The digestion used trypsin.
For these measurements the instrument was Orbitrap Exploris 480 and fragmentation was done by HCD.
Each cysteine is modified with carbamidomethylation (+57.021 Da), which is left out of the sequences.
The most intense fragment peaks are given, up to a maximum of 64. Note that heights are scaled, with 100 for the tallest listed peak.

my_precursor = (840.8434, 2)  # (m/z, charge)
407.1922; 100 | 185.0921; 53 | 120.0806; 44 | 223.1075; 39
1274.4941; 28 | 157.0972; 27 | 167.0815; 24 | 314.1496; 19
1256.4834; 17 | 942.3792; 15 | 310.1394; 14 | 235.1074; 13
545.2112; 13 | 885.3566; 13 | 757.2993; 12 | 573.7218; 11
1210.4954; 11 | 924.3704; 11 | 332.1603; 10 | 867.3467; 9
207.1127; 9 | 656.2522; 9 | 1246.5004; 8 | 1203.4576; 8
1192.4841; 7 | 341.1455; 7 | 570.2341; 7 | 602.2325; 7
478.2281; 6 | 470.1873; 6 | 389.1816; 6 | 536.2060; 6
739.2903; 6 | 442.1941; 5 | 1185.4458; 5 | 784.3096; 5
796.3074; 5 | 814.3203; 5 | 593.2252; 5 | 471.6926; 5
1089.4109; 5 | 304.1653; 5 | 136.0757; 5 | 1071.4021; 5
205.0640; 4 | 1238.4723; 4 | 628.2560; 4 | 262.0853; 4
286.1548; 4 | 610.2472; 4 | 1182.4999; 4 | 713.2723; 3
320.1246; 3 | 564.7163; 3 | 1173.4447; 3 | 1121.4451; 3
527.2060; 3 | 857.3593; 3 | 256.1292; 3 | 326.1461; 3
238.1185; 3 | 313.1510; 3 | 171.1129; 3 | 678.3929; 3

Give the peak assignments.
223.1075: y2
310.1394: y3
407.1922: y4
478.2281: y5
256.1292: b3
313.1510: b4
442.1941: b5
628.2560: b7
757.2993: b8
814.3203: b9
885.3566: b10
942.3792: b11
1089.4109: b12
1203.4576: b14
1274.4941: b15
389.1816: y4-H2O
238.1185: b3-H2O
610.2472: b7-H2O
739.2903: b8-H2O
796.3074: b9-H2O
867.3467: b10-H2O
1071.4021: b12-H2O
1185.4458: b14-H2O
1210.4954: b15-CH4SO
1256.4834: b15-H2O
171.1129: a2
857.3593: a10
1246.5004: a15
157.0972: int(PS-CO)
167.0815: int(PS-H2O)
185.0921: int(PS)
205.0640: int(GM(+15.99))
207.1127: int(SF-CO)
235.1074: int(SF)
262.0853: int(GM(+15.99)G)
314.1496: int(PSF-H2O)
332.1603: int(PSF)
341.1455: int(PGGE)
470.1873: int(PGGEE)
527.2060: int(PGGEEG)
120.0806: F immonium

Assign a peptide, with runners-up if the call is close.
TPGGEEGEGAGM(+15.99)GGAPSFG
Estimated confidence: 99%

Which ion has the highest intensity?
You are looking at y4 at m/z 407.1922, which corresponds to the last 4 residues (PSFG), charge 1+.

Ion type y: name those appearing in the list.
y2, y3, y4 and y5.

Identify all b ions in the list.
b3, b4, b5, b7, b8, b9, b10, b11, b12, b14 and b15.